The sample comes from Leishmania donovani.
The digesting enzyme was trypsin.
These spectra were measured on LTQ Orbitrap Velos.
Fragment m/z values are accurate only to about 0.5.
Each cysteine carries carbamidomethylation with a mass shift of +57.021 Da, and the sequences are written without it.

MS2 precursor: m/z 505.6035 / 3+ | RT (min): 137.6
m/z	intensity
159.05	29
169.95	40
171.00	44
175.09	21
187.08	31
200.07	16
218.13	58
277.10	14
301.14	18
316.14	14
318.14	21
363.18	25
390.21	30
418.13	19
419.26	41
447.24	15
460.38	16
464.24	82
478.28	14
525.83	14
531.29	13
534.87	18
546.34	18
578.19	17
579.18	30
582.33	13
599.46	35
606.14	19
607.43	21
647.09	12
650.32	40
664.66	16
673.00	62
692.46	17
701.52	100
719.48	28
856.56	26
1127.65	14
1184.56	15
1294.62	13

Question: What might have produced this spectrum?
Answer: IGFELVHLTDGDAK - 99%

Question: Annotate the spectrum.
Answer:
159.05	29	none
169.95	40	none
171.00	44	b2
175.09	21	none
187.08	31	none
200.07	16	y2-H2O
218.13	58	y2
277.10	14	none
301.14	18	none
316.14	14	y3-NH3
318.14	21	b3
363.18	25	none
390.21	30	y4
418.13	19	none
419.26	41	none
447.24	15	b4
460.38	16	none
464.24	82	none
478.28	14	y9++
525.83	14	y10-H2O++
531.29	13	none
534.87	18	y10++
546.34	18	none
578.19	17	none
579.18	30	none
582.33	13	none
599.46	35	y11++
606.14	19	y6
607.43	21	none
647.09	12	none
650.32	40	none
664.66	16	none
673.00	62	y12++
692.46	17	y13-H2O++
701.52	100	y13++
719.48	28	y7
856.56	26	y8
1127.65	14	none
1184.56	15	none
1294.62	13	none